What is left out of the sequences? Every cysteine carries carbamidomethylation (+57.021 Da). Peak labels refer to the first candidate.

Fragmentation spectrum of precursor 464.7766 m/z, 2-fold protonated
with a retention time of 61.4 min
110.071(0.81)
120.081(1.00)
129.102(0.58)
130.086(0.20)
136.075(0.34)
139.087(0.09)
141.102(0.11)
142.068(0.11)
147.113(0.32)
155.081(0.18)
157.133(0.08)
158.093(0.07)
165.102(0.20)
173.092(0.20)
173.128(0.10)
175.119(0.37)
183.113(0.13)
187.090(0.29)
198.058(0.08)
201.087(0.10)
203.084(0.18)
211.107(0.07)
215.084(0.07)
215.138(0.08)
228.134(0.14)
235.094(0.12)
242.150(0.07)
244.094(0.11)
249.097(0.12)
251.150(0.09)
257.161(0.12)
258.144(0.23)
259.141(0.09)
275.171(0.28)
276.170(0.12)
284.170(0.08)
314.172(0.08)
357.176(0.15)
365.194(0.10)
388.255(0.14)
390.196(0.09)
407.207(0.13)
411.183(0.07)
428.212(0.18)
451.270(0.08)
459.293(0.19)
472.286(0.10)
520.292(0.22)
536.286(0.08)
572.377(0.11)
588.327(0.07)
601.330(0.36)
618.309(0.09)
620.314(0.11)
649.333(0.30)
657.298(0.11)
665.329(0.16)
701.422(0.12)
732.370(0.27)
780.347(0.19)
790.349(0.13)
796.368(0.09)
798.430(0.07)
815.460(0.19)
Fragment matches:
y1 +K: 147.113
y2 +Q: 275.171
y3 +I: 388.255
y4 +A: 459.293
y5 +L: 572.377
y6 +E: 701.422
y7 +N: 815.460
b2 +IN: 228.134
b3 +E: 357.176
y1-H2O: 129.102
y1-NH3: 130.086
y2-H2O: 257.161
y2-NH3: 258.144
y7-NH3: 798.430
b2-NH3: 211.107
Shortlist: {"INELAIQK": 0.99}
Mods: none | Molecular formula: C41H73N11O13 | Error: -0.3 ppm | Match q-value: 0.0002 | From protein: Phosphatidylinositol 4,5-bisphosphate 3-kinase catalytic subunit beta isoform (Pik3cb, Q8BTI9) | Location: 217-224 | Taxon: Mus musculus

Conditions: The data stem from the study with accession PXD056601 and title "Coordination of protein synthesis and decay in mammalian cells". Sample source (organism): Mus musculus. Proteins were subjected to digestion with trypsin. Mass spectrometer: Orbitrap Exploris 480. Fragmentation method: HCD.